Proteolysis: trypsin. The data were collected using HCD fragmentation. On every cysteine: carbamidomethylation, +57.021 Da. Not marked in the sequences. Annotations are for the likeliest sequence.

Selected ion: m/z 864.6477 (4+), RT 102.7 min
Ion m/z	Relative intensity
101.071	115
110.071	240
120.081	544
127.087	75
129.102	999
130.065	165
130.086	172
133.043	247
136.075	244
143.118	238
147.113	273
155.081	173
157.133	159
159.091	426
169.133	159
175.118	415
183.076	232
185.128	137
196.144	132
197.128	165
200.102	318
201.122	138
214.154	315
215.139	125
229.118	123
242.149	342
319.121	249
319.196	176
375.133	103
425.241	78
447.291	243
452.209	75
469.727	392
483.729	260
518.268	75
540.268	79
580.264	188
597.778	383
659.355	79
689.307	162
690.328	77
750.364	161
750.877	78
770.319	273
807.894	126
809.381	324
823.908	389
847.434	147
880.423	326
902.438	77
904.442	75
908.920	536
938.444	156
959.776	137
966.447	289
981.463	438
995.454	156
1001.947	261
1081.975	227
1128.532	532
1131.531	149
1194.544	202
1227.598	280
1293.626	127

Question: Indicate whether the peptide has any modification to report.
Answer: Yes, specifically oxidation on M4.

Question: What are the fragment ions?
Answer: y1 +K at 147.113; y3 +TA at 319.196; y4 +K at 447.291; y7 +SCD at 809.381; y8 +A at 880.423; y9 +T at 981.463; y10 +F at 1128.532; y11 +V at 1227.598; y15(2+) at 807.894; y17(2+) +SD at 908.920; y18(2+) +W at 1001.947; y19(2+) +C at 1081.975; b2 +AQ at 200.102; b7 at 770.319; b9 +PV at 966.447; b9(2+) at 483.729; b10(2+) +L at 540.268; b11 +D at 1194.544; b11(2+) at 597.778; b12 +V at 1293.626; y1-18 at 129.102; y1-17 at 130.086; y2-17 at 201.122; b2-17 at 183.076; a9 at 938.444; internal GP-28 at 127.087; internal GP at 155.081; internal PV-28 at 169.133; internal PV at 197.128; internal LD at 229.118; internal DVC at 375.133; internal PVLD at 425.241; immonium Q at 101.071; immonium H at 110.071; immonium F at 120.081; immonium C(cam) at 133.043; immonium W at 159.091

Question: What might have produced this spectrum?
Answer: AQQM(+15.99)HTGPVLDVCWSDDGSKVFTASCDKTAK (0.99)

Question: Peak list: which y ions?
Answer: y1, y3, y4, y7, y8, y9, y10, y11, y15, y17, y18 and y19.